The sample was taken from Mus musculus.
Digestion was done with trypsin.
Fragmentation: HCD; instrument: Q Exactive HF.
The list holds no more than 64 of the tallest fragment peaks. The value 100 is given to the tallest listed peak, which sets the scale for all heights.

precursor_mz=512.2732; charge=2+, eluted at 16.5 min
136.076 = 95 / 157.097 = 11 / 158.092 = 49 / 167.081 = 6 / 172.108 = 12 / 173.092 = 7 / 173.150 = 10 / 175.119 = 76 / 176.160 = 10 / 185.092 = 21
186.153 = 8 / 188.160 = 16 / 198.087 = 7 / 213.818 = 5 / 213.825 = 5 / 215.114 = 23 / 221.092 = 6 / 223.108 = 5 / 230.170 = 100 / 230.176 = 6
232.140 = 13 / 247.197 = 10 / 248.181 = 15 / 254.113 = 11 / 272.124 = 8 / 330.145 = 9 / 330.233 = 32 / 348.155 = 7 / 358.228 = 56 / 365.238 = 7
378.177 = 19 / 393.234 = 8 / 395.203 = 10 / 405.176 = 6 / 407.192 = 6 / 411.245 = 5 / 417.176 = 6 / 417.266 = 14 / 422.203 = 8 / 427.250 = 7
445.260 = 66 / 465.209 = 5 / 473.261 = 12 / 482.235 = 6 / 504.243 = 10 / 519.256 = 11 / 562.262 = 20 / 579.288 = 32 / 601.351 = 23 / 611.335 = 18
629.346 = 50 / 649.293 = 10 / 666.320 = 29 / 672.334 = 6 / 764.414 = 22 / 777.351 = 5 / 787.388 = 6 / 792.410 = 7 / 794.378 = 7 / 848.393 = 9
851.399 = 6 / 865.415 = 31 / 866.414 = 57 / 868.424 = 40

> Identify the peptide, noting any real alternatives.
[TMT6plex]-QSPSYGR - 0.99

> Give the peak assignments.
{"imm Y": 136.076, "int SP-CO": 157.097, "y1-NH3": 158.092, "int SP-H2O": 167.081, "y1": 175.119, "int SP": 185.092, "y2-NH3": 215.114, "int YG": 221.092, "whole tag": 230.170, "y2": 232.140, "int SPS-H2O": 254.113, "int SPS": 272.124, "int PSY-H2O": 330.145, "a1": 330.233, "int PSY": 348.155, "b1": 358.228, "y3-NH3": 378.177, "y3": 395.203, "int PSYG": 405.176, "a2": 417.266, "b2-H2O": 427.250, "b2": 445.260, "y4-NH3": 465.209, "y4": 482.235, "y5-NH3": 562.262, "y5": 579.288, "a4": 601.351, "b4-H2O": 611.335, "b4": 629.346, "y6-NH3": 649.293, "y6": 666.320, "a5": 764.414, "b5": 792.410}

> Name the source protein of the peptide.
Hornerin (HRNR, Q86YZ3, Homo sapiens), residues 902 to 908.

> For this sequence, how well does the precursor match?
Compared with the calculated m/z (512.2747), the error amounts to -2.9 ppm.